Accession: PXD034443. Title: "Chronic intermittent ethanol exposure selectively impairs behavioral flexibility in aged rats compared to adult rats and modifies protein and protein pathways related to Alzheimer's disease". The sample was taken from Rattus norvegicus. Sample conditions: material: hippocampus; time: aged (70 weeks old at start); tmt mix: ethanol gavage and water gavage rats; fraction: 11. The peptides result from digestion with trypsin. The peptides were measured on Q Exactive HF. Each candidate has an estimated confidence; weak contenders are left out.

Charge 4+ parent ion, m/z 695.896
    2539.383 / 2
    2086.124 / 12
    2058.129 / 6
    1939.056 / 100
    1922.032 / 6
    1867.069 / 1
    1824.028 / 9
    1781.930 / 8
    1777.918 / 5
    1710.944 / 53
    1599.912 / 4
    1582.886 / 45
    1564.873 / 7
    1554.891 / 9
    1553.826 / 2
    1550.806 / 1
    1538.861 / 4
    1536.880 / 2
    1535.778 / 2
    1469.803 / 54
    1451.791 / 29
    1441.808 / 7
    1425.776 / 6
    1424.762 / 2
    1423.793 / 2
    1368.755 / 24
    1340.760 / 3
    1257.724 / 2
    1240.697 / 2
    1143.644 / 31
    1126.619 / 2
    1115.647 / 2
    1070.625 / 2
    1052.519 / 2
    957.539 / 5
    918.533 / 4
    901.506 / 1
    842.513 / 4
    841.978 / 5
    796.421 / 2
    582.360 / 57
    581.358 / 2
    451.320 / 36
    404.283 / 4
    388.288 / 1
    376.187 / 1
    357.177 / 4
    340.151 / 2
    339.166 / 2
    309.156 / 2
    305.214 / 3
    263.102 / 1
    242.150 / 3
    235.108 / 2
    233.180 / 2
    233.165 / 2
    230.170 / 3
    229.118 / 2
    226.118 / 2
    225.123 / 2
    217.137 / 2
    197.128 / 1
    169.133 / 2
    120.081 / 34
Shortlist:
1) [+304.2071]-VQTERPQPQTLQLDFLMK[+304.2071] [99%]
Elemental formula: C112[13C]14H208N28[15N]4O35S | Calculated mass: 2779.5552 Da | Explained intensity: 89% | Precursor neutral mass: 2779.555 Da | Residues the ladder does not order: Q2-R5, P6-Q7
Peak annotations: imm F = 120.081, int(PQ) = 226.118, int(LD) = 229.118, int(DF-CO) = 235.108, int(LQ) = 242.150, int(DF) = 263.102, intact tag = 305.214, int(QLD) = 357.177, int(LDF) = 376.187, b1 = 404.283, y1 = 451.320, y2 = 582.360, y4 = 842.513, b5-NH3 = 901.506, b5 = 918.533, y5 = 957.539, y6 = 1070.625, a7 = 1115.647, b7-NH3 = 1126.619, b7 = 1143.644, b8 = 1240.697, a9 = 1340.760, b9 = 1368.755, a10 = 1441.808, b10-H2O = 1451.791, b10 = 1469.803, a11 = 1554.891, b11-H2O = 1564.873, b11 = 1582.886, b12 = 1710.944, b13 = 1824.028, b14-NH3 = 1922.032, b14 = 1939.056, a15 = 2058.129, b15 = 2086.124